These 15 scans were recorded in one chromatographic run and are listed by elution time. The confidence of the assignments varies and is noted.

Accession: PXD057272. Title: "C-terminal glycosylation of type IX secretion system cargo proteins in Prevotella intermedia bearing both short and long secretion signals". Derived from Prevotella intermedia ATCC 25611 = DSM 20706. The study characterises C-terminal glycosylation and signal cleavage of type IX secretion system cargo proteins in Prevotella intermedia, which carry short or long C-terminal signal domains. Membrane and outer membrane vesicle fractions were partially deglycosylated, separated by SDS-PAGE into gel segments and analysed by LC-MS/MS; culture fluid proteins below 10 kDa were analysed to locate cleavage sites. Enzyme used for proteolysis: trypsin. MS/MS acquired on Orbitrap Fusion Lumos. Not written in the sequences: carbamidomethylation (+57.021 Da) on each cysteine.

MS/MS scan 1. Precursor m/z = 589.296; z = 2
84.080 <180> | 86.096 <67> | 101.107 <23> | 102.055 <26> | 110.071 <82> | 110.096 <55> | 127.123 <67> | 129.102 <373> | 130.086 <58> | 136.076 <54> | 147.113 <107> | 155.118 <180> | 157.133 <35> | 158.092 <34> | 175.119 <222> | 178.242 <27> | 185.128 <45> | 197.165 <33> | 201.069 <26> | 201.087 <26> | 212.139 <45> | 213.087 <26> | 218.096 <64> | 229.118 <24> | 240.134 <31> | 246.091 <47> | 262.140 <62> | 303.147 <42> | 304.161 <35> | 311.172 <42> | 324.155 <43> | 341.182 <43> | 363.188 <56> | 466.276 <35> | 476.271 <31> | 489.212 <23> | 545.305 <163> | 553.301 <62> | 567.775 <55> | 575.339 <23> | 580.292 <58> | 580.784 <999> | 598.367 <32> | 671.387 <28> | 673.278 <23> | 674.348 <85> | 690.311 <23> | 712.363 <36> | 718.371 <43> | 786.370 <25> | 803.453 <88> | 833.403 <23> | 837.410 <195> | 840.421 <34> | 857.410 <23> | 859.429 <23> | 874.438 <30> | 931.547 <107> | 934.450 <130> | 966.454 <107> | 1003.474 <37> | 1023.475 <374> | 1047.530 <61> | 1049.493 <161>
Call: (+26)-KGEYEGLAER
Conf.: 85%
Mods: an acetaldehyde adduct on the N-terminus
Monoisotopic mass: 1176.5775 Da
Explained intensity: 60%
Backbone bonds with an ion: 8 of 9
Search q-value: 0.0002
Measured neutral mass: 1176.577 Da
Ion assignments:
580.78,prec-NH3++
1023.48,y9+
175.12,y1+
837.41,y7+
84.08,Imm-K-NH3
155.12,b1+
545.31,y5+
966.45,y8+
674.35,y6+
86.10,Imm-L/I
127.12,a1+
580.29,prec-H2O++
136.08,Imm-Y
212.14,b2+
185.13,internal LA
324.16,b3-NH3+
341.18,b3+
1003.47,b9+
304.16,y2+
157.13,internal LA-CO
158.09,y1-NH3+
874.44,b8+
201.09,internal AE
102.06,Imm-E
786.37,b7-NH3+
690.31,b6+
101.11,Imm-K
857.41,b8-NH3+
673.28,b6-NH3+

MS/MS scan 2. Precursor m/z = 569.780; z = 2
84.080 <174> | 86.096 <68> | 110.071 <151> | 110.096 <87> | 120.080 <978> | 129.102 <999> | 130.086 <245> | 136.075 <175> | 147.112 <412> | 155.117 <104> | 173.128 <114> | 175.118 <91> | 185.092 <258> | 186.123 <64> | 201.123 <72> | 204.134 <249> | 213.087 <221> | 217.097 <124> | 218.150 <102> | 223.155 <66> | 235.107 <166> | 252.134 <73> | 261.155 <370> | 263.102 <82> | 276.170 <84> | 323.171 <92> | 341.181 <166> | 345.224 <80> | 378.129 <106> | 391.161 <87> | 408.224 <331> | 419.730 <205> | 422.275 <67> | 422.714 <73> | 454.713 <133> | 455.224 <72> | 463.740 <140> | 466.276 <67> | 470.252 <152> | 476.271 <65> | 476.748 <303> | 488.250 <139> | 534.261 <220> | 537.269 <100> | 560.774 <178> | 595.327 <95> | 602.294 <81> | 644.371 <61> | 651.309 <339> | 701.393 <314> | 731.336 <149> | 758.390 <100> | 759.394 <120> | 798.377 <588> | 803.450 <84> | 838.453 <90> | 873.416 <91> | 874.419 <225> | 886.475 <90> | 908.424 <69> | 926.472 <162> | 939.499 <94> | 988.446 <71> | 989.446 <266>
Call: (+26)-ADKFNEFGGK
Conf.: 85%
Mods: an acetaldehyde adduct on the N-terminus
Monoisotopic mass: 1137.5455 Da
Explained intensity: 59%
Backbone bonds with an ion: 8 of 9
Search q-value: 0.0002
Measured neutral mass: 1137.545 Da
Ion assignments:
129.10,y1-H2O+
120.08,Imm-F
798.38,y7+
147.11,y1+
261.16,y3+
651.31,y6+
408.22,y4+
185.09,a2+
204.13,y2+
130.09,y1-NH3+
213.09,b2+
560.77,prec-H2O++
84.08,Imm-K-NH3
341.18,b3+
926.47,y8+
731.34,b6+
463.74,y8++
488.25,b4+
537.27,y5+
323.17,b3-H2O+
391.16,internal FNE
276.17,internal KF
602.29,b5+
455.22,y8-NH3++
186.12,y2-H2O+

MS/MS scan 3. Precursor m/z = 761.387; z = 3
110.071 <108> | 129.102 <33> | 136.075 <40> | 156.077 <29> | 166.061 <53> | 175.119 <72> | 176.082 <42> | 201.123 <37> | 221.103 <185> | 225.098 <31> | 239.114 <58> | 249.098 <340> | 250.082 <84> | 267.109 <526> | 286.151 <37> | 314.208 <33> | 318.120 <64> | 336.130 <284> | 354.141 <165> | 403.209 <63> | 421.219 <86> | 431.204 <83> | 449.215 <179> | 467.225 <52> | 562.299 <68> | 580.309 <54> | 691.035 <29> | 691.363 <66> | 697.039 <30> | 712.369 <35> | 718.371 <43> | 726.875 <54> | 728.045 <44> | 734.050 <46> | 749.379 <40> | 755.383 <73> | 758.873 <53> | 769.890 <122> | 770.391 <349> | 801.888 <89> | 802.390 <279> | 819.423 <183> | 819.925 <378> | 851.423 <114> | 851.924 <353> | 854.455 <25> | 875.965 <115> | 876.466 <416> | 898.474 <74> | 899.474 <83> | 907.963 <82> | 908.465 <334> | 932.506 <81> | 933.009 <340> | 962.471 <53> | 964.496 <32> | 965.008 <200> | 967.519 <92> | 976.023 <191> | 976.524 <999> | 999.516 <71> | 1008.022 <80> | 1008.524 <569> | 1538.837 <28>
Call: EHSLLVSAYYRPTTDVM(ox)QR
Conf.: 70%
Close rivals: EHSLLVSAYYRP(ox)TTDVMQR (15%)
Measured neutral mass: 2281.139 Da
Ion assignments (best match):
976.52,y17-CH4SO++
1008.52,y17++
267.11,b2+
876.47,y15-CH4SO++
819.93,y14-CH4SO++
851.92,y14++
770.39,y13-CH4SO++
249.10,b2-H2O+
933.01,y16-CH4SO++
908.47,y15++
336.13,b3-H2O+
802.39,y13++
965.01,y16++
449.22,b4-H2O+
354.14,b3+
110.07,Imm-H
899.47,y15-H2O++
907.96,b16-H2O++
755.38,prec-H2O+++
175.12,y1+
999.52,y17-H2O++
562.30,b5-H2O+
239.11,a2+
726.88,y12-CH4SO++
580.31,b5+
758.87,y12++
467.23,b4+
718.37,y18+++
136.08,Imm-Y
286.15,y2-NH3+
201.12,internal SL
314.21,internal SLL
225.10,internal HS

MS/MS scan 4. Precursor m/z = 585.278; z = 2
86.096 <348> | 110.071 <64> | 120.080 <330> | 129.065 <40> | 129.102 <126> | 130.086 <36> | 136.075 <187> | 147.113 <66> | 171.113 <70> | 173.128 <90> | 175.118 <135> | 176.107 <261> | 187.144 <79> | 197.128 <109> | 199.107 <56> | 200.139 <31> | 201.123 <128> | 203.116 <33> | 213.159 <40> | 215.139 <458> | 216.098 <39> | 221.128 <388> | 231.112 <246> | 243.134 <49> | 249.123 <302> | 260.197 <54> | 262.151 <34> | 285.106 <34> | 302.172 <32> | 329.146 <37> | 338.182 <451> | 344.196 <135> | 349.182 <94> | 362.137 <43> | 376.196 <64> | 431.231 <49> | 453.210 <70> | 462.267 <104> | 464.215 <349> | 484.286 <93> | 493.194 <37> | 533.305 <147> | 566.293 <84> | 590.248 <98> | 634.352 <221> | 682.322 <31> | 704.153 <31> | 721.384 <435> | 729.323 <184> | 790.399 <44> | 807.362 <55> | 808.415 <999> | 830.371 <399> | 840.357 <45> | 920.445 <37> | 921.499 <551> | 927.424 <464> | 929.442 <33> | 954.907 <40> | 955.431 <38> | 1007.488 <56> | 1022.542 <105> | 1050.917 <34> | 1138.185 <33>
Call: EIPTM(diox)LDYR
Conf.: 90%
Mods: dioxidation on M5
Monoisotopic mass: 1168.5434 Da
Explained intensity: 35%
Backbone bonds with an ion: 7 of 8
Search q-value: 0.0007
Measured neutral mass: 1168.541 Da
Ion assignments:
927.42,y7+
215.14,a2+
338.18,y2+
830.37,y6+
464.22,y7++
86.10,Imm-L/I
136.08,Imm-Y
729.32,y5+
175.12,y1+
590.25,internal PTM(diox)LD
566.29,y4+
453.21,y3+
243.13,b2+
362.14,internal PTM(diox)
493.19,internal TM(diox)LD

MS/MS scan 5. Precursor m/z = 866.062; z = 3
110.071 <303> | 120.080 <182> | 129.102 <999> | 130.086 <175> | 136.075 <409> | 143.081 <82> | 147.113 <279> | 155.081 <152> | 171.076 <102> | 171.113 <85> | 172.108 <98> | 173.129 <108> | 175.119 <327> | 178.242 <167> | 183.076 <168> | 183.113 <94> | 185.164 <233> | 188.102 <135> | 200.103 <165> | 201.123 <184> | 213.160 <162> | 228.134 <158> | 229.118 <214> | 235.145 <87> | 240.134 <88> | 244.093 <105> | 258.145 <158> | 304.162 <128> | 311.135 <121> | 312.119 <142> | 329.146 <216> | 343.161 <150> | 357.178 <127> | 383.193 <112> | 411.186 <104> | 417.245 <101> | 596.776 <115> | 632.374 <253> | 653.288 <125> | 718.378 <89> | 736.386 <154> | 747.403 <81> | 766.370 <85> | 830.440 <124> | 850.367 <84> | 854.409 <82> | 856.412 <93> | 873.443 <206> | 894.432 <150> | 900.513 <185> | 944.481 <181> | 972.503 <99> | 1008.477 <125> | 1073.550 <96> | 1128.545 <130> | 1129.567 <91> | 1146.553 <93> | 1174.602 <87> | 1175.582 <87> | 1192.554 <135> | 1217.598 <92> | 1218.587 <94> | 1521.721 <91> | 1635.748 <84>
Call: QAEVQDIIDSTDAW(ox)NM(ox)DSKLER
Conf.: 35%
Measured neutral mass: 2595.164 Da
Ion assignments:
175.12,y1+
632.37,y5+
329.15,b3+
944.48,y8-CH4SO+
183.08,b2-NH3+
200.10,b2+
343.16,internal VQD
894.43,y7+
312.12,b3-NH3+
304.16,y2+
357.18,internal EVQ
653.29,b6-H2O+
1008.48,y8+
830.44,y7-CH4SO+
311.14,b3-H2O+
596.78,y9-H2O++
411.19,b4-NH3+
417.25,y3+
172.11,a2+
1146.55,y9-CH4SO+
1217.60,y10-CH4SO+
766.37,b7-H2O+
850.37,y14++
747.40,y6+

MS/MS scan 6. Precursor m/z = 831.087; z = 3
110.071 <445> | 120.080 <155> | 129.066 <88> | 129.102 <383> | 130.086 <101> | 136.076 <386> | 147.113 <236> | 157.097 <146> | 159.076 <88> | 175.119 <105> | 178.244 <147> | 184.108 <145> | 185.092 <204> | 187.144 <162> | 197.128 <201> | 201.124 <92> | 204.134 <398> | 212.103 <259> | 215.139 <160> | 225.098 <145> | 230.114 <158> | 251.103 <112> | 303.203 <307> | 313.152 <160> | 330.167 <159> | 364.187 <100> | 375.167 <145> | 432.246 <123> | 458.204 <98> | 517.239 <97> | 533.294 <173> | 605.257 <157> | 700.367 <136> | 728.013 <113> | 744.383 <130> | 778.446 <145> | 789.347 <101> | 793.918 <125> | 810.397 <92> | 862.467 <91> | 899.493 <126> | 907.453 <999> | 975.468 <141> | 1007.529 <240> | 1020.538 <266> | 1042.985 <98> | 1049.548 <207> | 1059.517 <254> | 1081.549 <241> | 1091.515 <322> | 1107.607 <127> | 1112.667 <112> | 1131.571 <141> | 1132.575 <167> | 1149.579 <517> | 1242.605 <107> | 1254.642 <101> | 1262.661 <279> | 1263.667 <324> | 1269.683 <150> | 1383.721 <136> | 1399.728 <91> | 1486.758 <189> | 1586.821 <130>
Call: AGTTM(ox)SELVVSHIELPNYTEVGK
Conf.: 99%
Mods: oxidation on M5
Monoisotopic mass: 2490.2312 Da
Explained intensity: 62%
Backbone bonds with an ion: 16 of 22
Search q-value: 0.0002
Measured neutral mass: 2490.239 Da
Ion assignments:
907.45,y8+
1149.58,y10+
110.07,Imm-H
204.13,y2+
136.08,Imm-Y
129.10,y1-H2O+
1263.67,y11+ isotope
303.20,y3+
1262.66,y11+
1020.54,y9+
212.10,b3-H2O+
1007.53,y18++
147.11,y1+
1486.76,y13+
533.29,y5+
313.15,b4-H2O+
330.17,internal SEL
230.11,b3+
605.26,internal PNYTE
157.10,internal VG
225.10,internal SH
375.17,internal PNY
1131.57,y20++
700.37,y12++
899.49,y16++
432.25,y4+
130.09,y1-NH3+
789.35,b8-H2O+
810.40,y7+
1399.73,y12+
129.07,b2+
159.08,internal GT

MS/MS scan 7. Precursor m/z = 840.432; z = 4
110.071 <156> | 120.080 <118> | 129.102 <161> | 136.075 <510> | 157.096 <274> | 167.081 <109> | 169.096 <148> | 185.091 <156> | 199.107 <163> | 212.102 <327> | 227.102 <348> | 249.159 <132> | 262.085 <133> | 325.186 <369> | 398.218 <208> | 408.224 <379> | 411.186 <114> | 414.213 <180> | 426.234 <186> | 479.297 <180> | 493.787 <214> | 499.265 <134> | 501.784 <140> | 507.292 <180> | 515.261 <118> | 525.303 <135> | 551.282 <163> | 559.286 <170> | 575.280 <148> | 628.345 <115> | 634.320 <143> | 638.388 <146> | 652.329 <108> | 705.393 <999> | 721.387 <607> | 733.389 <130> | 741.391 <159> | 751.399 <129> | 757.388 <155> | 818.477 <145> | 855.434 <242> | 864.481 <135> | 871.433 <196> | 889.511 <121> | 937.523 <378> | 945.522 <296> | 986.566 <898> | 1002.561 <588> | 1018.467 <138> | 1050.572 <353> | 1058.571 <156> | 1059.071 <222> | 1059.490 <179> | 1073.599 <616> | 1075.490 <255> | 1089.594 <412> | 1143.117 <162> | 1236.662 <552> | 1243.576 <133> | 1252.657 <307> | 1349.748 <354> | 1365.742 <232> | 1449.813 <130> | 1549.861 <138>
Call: not identified
Measured neutral mass: 3357.699 Da

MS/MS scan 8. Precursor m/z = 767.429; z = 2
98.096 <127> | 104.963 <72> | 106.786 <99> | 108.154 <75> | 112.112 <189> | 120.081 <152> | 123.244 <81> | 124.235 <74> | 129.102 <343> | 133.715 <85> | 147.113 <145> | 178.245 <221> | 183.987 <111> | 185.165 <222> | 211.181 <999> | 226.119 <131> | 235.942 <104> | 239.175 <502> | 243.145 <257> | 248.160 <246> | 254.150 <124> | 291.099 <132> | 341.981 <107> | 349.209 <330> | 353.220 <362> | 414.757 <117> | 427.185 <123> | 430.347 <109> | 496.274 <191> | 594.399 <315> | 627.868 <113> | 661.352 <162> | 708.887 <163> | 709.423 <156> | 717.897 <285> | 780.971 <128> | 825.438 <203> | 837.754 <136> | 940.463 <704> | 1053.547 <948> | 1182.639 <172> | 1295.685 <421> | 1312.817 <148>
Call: (+26)-VLNKIDVTEFTTK
Conf.: 70%
Measured neutral mass: 1532.843 Da
Ion assignments:
211.18,a2+
1053.55,y9+
940.46,y8+
239.18,b2+
1295.69,y11+
353.22,b3+
129.10,y1-H2O+
349.21,y3+
594.40,b5+
243.15,internal NK
248.16,y2+
825.44,y7+
496.27,y4+
709.42,b6+
120.08,Imm-F
147.11,y1+
98.10,a1+

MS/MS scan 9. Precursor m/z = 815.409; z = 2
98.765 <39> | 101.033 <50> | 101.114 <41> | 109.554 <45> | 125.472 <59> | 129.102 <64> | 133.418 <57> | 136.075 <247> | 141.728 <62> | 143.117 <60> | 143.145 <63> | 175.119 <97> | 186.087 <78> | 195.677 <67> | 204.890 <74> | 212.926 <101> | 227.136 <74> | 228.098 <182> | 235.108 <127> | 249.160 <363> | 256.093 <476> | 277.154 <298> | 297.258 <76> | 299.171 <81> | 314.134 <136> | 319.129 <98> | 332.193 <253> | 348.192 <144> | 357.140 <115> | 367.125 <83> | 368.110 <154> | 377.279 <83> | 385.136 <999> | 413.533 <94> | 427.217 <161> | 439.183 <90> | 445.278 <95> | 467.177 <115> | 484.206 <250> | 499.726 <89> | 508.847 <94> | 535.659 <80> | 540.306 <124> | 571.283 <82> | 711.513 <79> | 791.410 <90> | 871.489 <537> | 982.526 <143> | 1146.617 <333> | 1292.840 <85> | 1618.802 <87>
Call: (+26)-DNEVFQPTDLINAK
Conf.: 35%
Measured neutral mass: 1628.803 Da
Ion assignments:
385.14,b3+
871.49,y8+
256.09,b2+
1146.62,y10+
332.19,y3+
484.21,b4+
228.10,a2+
427.22,internal PTDL
368.11,b3-NH3+
982.53,y9-NH3+
314.13,internal PTD
540.31,internal PTDLI
467.18,b4-NH3+
357.14,a3+
445.28,y4+
367.13,b3-H2O+
299.17,internal INA
186.09,internal NA
129.10,y1-H2O+

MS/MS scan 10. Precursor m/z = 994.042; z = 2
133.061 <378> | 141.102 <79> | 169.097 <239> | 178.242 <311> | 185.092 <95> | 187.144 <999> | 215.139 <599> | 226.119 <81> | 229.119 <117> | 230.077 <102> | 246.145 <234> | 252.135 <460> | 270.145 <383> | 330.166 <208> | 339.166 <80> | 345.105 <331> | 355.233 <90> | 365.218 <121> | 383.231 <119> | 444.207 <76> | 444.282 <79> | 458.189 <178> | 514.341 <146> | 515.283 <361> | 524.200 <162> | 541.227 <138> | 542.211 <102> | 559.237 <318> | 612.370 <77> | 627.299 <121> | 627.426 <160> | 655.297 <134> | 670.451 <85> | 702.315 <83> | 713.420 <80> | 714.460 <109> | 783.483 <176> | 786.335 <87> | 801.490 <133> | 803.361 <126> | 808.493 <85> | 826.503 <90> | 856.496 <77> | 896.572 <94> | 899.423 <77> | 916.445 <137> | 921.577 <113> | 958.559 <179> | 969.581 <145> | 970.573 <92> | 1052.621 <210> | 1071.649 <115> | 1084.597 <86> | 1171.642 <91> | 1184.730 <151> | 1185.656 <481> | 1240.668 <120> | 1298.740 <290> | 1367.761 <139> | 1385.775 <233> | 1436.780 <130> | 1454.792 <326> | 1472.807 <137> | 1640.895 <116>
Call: unidentified
Measured neutral mass: 1986.069 Da

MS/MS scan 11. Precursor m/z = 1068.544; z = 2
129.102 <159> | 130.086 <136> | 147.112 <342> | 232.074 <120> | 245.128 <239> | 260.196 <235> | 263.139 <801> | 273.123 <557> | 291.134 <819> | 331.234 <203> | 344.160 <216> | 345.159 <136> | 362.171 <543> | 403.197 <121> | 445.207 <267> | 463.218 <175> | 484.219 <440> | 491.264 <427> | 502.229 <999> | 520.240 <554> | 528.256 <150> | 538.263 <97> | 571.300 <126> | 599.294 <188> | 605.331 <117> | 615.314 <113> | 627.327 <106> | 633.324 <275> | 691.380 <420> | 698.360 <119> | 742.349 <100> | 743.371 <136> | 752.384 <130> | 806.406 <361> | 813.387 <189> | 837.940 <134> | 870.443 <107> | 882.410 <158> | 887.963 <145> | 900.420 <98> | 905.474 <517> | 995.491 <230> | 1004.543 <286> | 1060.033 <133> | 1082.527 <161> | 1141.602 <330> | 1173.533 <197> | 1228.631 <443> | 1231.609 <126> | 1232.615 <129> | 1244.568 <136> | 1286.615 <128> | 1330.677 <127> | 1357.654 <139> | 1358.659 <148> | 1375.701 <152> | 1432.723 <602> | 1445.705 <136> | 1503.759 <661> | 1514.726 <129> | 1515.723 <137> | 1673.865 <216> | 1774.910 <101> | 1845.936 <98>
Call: (ac)-TFATGIAGFSHVVDSICAIK
Conf.: 90%
Mods: acetylation on the N-terminus
Monoisotopic mass: 2135.0721 Da
Explained intensity: 81%
Backbone bonds with an ion: 17 of 19
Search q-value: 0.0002
Measured neutral mass: 2135.073 Da
Ion assignments:
502.23,b5-H2O+
291.13,b2+
263.14,a2+
1503.76,y14+
1432.72,y13+
273.12,b2-H2O+
520.24,b5+
362.17,b3+
905.47,y8+
1228.63,y11+
491.26,y4+
691.38,y6+
806.41,y7+
147.11,y1+
1141.60,y10+
1004.54,y9+
633.32,b6+
445.21,b4-H2O+
260.20,y2+
995.49,b10+
344.16,b3-H2O+
1673.87,y16+
331.23,y3+
463.22,b4+
129.10,y1-H2O+
1375.70,y12+
887.96,y17++
1515.72,b15-H2O+ isotope
345.16,internal ICA
1445.71,b14+
130.09,y1-NH3+
743.37,b8-H2O+
1060.03,prec-NH3++
752.38,y14++
1232.62,b12+ isotope
1514.73,b15-H2O+
1330.68,b13+
1231.61,b12+
571.30,y10++
232.07,internal CA
605.33,a6+
615.31,b6-H2O+
1774.91,y17+
1845.94,y18+

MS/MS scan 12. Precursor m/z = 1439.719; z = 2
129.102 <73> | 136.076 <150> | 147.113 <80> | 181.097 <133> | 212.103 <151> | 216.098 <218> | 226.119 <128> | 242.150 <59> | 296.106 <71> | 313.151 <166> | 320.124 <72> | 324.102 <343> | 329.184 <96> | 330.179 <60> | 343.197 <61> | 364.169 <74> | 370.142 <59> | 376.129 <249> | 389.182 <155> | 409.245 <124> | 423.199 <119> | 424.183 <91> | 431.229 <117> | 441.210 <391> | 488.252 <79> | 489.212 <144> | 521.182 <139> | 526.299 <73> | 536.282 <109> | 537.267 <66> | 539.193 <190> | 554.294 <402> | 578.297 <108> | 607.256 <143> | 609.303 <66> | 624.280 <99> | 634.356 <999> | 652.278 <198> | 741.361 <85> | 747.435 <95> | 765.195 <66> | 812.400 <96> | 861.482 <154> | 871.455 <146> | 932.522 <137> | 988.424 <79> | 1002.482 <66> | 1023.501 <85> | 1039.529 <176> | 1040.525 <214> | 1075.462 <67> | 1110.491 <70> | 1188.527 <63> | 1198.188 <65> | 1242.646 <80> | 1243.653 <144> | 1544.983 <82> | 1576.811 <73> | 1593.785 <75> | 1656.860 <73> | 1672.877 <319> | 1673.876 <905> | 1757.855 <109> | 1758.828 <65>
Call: YCSQLPNTQIPSFVFYANLPQYVK isolated at M+1
Conf.: 90%
Mods: only the fixed ones
Monoisotopic mass: 2876.4207 Da
Explained intensity: 67%
Backbone bonds with an ion: 11 of 23
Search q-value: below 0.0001
Measured neutral mass: 2877.423 Da (M+1 peak)
Ion assignments:
634.36,y5+
1673.88,y14+ isotope
554.29,internal PNTQI
441.21,internal PNTQ
324.10,b2+
1672.88,y14+
376.13,internal CSQ
652.28,b5+
539.19,b4+
313.15,internal PNT
389.18,internal PQY
861.48,y7+
136.08,Imm-Y
489.21,internal CSQL
1243.65,y10+ isotope
521.18,b4-H2O+
932.52,y8+
409.25,y3+
431.23,internal PSFV
578.30,internal PSFVF
624.28,a5+
329.18,internal SQL
747.44,y6+
741.36,internal PSFVFY
147.11,y1+
1242.65,y10+
488.25,internal PQYV
129.10,y1-H2O+
296.11,a2+
1075.46,b9-NH3+
1188.53,b10-NH3+
343.20,internal TQI

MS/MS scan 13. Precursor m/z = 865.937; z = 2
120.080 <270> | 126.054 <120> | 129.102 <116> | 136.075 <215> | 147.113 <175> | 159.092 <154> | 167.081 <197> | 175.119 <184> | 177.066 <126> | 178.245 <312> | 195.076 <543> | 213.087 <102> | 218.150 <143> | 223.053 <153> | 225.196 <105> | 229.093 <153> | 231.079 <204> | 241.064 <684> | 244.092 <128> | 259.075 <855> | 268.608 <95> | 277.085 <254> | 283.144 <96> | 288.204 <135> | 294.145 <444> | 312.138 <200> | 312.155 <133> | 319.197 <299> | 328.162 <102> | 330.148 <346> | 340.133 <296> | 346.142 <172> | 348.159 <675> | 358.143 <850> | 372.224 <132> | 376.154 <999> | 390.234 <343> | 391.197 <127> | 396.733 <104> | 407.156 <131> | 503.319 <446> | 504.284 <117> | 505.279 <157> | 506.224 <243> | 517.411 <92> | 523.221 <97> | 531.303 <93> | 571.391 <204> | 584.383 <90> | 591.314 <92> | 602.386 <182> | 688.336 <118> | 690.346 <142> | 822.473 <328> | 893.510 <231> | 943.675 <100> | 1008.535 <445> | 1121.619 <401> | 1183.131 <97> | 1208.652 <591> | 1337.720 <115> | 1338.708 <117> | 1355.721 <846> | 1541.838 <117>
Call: (ac)-M(ox)SVFSLDAGYVIATAK
Conf.: 90%
Mods: acetylation on the N-terminus and oxidation on M1
Monoisotopic mass: 1729.8597 Da
Explained intensity: 59%
Backbone bonds with an ion: 13 of 15
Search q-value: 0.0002
Measured neutral mass: 1729.859 Da
Ion assignments:
376.15,b3+
259.08,b2-H2O+
358.14,b3-H2O+
1355.72,y13+
348.16,a3+
1208.65,y12+
503.32,y5+
1008.54,y10+
1121.62,y11+
390.23,y4+
822.47,y8+
319.20,y3+
120.08,Imm-F
277.09,b2+
893.51,y9+
136.08,Imm-Y
602.39,y6+
147.11,y1+
218.15,y2+
312.16,b3-CH4SO+
372.22,y4-H2O+
407.16,internal DAGY
244.09,internal DAG
391.20,internal AGYV
129.10,y1-H2O+
1337.72,y13-H2O+
213.09,b2-CH4SO+
523.22,b4+

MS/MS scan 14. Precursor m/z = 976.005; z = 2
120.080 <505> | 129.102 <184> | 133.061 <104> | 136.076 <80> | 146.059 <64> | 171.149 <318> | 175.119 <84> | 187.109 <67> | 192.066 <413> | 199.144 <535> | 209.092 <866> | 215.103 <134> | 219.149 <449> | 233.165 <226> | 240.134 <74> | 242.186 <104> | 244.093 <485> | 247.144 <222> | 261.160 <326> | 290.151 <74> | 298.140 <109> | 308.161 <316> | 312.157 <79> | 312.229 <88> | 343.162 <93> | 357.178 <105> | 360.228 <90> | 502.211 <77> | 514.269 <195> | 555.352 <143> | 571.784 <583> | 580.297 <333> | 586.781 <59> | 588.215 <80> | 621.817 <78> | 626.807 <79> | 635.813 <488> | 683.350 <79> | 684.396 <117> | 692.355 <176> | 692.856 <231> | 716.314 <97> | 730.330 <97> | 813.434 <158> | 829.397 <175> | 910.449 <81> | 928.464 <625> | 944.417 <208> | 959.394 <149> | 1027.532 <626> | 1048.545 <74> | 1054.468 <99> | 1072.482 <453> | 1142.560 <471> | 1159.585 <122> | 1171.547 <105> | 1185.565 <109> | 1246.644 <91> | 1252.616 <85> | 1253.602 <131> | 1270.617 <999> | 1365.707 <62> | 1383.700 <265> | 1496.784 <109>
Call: VVIKDEEDVDEILFVW isolated at M+3
Conf.: 99%
Mods: none
Monoisotopic mass: 1946.9877 Da
Explained intensity: 33%
Backbone bonds with an ion: 8 of 15
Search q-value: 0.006
Measured neutral mass: 1949.995 Da (M+3 peak)
Ion assignments:
1027.53,b9+
928.46,b8+
571.78,b10++
199.14,b2+
120.08,Imm-F
1142.56,b10+
171.15,a2+
514.27,b9++
813.43,b7+
555.35,b5+
1253.60,b11-H2O+
684.40,b6+
360.23,internal LFV
312.23,b3+
910.45,b8-H2O+

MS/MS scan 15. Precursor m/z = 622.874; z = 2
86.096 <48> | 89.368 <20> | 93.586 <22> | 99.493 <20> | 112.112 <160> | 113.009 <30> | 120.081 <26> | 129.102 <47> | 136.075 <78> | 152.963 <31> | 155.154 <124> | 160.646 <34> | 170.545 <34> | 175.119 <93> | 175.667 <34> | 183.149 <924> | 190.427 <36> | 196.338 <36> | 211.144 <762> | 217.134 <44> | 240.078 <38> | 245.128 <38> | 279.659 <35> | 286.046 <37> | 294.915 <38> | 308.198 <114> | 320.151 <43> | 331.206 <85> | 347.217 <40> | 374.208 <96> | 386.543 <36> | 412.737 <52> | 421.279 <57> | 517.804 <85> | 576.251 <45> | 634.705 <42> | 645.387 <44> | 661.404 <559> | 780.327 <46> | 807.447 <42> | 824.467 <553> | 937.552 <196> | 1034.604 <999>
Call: (+26)-IAPIYPLYLR
Conf.: 80%
Measured neutral mass: 1243.733 Da
Ion assignments:
1034.60,y8+
183.15,a2+
211.14,b2+
661.40,y5+
824.47,y6+
937.55,y7+
112.11,a1+
308.20,b3+
374.21,internal PIY
175.12,y1+
517.80,y8++
331.21,y5++
136.08,Imm-Y
421.28,b4+
412.74,y6++
86.10,Imm-L/I
807.45,y6-NH3+